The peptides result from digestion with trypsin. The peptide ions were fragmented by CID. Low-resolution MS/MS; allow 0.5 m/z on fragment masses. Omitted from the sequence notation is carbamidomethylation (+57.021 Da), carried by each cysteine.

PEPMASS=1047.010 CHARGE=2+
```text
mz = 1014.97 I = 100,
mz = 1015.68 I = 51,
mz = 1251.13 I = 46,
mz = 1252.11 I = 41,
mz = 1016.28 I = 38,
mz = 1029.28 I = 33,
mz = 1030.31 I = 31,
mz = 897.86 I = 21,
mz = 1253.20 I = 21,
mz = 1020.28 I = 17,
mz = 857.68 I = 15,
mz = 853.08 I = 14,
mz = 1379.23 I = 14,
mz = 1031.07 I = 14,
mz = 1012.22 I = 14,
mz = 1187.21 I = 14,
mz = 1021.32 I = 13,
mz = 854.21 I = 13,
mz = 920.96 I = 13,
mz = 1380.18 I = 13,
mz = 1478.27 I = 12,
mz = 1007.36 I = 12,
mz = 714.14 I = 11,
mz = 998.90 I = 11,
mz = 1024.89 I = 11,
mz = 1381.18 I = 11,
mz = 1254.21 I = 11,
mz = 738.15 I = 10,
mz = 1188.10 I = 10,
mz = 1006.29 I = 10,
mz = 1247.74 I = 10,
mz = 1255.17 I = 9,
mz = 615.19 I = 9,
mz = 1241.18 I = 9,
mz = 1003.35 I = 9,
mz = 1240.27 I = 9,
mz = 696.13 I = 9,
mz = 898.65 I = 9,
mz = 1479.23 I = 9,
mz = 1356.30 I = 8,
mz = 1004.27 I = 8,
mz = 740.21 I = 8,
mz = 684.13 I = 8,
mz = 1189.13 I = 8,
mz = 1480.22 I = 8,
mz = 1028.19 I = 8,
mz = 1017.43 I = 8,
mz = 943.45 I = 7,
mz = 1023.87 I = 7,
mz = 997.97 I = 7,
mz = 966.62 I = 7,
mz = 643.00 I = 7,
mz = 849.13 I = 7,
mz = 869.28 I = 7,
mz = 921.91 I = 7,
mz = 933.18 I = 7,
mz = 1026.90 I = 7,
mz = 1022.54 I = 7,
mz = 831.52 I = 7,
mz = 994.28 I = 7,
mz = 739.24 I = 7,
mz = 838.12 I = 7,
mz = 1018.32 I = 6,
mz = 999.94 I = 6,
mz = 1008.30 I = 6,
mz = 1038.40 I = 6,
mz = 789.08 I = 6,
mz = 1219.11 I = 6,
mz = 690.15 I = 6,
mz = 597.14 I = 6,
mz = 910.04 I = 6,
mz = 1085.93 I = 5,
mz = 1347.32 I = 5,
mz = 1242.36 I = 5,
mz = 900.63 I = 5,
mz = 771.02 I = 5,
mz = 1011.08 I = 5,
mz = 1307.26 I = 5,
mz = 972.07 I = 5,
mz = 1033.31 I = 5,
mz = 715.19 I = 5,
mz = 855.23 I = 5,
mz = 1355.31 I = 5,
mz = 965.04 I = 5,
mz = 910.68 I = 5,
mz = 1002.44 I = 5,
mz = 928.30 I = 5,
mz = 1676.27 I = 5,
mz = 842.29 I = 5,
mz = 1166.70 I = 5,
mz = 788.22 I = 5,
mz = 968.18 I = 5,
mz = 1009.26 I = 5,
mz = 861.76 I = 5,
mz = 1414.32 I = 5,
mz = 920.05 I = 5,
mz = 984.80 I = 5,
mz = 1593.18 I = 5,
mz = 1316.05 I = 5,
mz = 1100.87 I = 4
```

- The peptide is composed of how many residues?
  Its length is 18 residues.

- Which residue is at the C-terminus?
  Lysine, i.e. K.

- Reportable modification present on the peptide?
  Yes. Modification list: oxidation on M16.

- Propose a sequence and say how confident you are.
  SSVLLDVKPWDDETDM[Oxidation]VK 0.99

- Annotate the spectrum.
  1251.13 (y10), 1252.11 (y10 13C), 853.08 (y7), 1379.23 (y11), 1380.18 (y11 13C), 1478.27 (y12), 714.14 (b7), 738.15 (y6), 615.19 (b6), 1003.35 (y17^2+), 1240.27 (b11), 696.13 (b7-H2O), 1479.23 (y12 13C), 597.14 (b6-H2O), 715.19 (b7 13C), 1355.31 (b12), 842.29 (b8), 968.18 (y8)

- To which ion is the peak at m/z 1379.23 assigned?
  The peak at m/z 1379.23 belongs to y11, i.e. the last 11 residues (KPWDDETDMVK), charge 1+.